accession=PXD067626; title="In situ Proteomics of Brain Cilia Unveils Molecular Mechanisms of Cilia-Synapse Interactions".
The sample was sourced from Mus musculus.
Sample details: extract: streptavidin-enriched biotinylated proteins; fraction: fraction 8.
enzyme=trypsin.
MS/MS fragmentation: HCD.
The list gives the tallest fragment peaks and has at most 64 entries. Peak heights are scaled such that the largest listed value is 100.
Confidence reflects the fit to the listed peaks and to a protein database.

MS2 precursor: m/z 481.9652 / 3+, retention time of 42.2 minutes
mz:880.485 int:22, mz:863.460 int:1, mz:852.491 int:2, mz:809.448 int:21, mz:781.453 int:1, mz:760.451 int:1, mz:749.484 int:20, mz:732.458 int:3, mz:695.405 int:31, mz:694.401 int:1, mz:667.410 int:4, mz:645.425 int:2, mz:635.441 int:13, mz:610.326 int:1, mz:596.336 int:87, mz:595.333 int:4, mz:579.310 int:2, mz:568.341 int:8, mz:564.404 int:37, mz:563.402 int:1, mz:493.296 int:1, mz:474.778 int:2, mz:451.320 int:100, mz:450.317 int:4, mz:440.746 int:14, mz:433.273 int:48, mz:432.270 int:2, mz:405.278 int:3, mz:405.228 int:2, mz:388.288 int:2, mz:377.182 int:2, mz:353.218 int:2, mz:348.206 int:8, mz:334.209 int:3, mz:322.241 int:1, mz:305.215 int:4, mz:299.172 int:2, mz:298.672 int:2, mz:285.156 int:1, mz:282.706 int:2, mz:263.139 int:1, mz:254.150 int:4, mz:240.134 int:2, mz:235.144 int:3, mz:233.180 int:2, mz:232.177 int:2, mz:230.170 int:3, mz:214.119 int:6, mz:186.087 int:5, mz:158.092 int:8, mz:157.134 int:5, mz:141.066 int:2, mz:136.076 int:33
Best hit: [TMTpro]-QYVNAIK[TMTpro] - high
Modified residues: a TMTpro tag on the N-terminus and a TMTpro tag on K7
Elemental formula: C54[13C]14H112N12[15N]4O17
Calculated mass: 1442.8742 Da
Precursor mass error: -0.3 ppm
Intensity explained: 87%
Backbone bonds with an ion: 6 of 6
Precursor neutral mass: 1442.874 Da
Ions assigned: {"y1": 451.320, "y2": 564.404, "y2^2": 282.706, "y3": 635.441, "y4": 749.484, "b1": 433.273, "b2": 596.336, "b3": 695.405, "b4": 809.448, "b5": 880.485, "y4-NH3": 732.458, "b2-NH3": 579.310, "b5-NH3": 863.460, "a1": 405.278, "a2": 568.341, "a3": 667.410, "a4": 781.453, "a5": 852.491, "internal-NA-CO": 158.092, "internal-NA": 186.087, "internal-VN": 214.119, "internal-YV-CO": 235.144, "internal-YV": 263.139, "internal-VNA": 285.156, "internal-NAI": 299.172, "internal-YVN": 377.182, "Imm-Y": 136.076, "whole tag": 305.215}